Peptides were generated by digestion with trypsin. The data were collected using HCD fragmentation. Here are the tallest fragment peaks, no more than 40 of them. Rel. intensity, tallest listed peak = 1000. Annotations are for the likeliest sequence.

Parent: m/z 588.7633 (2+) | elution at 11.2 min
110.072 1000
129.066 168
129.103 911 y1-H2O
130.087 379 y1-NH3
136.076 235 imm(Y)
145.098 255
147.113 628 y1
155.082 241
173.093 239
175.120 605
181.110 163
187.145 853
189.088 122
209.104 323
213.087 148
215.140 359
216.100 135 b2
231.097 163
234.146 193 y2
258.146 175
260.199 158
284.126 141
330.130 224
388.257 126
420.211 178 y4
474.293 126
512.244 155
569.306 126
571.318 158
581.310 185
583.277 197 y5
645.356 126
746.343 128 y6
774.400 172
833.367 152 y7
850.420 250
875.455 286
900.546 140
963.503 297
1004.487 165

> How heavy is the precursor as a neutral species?
The calculation (m/z − 1.00728) × 2 returns 1175.512 Da.

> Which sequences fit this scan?
TNQSYYGESK
Certainty: near certain, 99%
Alternative assignments: -

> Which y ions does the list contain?
y1, y2, y4, y5, y6 and y7.

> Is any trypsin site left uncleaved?
None present.

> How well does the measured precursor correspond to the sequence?
Since the calculated m/z is 588.7620, the error works out to +2.2 ppm.